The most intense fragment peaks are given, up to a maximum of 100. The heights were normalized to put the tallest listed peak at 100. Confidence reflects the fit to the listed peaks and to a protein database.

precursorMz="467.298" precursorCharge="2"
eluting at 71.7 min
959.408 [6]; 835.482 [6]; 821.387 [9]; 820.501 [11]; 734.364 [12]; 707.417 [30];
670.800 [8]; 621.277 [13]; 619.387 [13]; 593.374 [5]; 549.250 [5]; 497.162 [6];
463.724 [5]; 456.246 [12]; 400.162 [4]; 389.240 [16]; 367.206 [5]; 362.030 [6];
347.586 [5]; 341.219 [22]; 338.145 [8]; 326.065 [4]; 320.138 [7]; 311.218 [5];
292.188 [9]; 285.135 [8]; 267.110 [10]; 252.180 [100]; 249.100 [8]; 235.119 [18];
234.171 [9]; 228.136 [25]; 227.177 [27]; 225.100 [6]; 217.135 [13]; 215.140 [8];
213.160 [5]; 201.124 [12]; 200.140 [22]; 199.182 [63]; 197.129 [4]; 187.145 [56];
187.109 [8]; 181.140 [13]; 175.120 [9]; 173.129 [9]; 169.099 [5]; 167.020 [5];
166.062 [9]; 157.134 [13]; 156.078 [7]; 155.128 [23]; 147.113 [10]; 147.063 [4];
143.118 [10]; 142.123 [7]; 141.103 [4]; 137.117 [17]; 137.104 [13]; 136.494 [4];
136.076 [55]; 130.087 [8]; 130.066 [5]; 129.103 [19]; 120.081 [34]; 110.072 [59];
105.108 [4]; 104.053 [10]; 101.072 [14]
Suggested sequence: LLNILDPK[+8.0142], 99%
Modified residues: a heavy SILAC label on K8; Molecular formula: C37[13C]6H76N8[15N]2O12; Theoretical neutral mass: 932.5786 Da; Matched intensity: 32%; Bond coverage: 6 of 7; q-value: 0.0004; Protein: CTD small phosphatase-like protein 2 (CTDSPL2, Q05D32); Location: 359-366; Order not fixed by the main ion series: none
Assignments: y1-H2O = 137.117, y1 = 155.128, a2 = 199.182, b2 = 227.177, y2-H2O = 234.171, y2 = 252.180, b3 = 341.219, y3 = 367.206, internal-NILD = 456.246, y5 = 593.374, y6 = 707.417, y7 = 820.501

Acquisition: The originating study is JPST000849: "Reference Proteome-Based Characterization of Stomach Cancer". The material is from Homo sapiens. The sample: strain: SNU-16; material: cells; health: stomach cancer; fraction: fraction 6. Digestion: trypsin. Spectra from Q Exactive, fragmentation method HCD.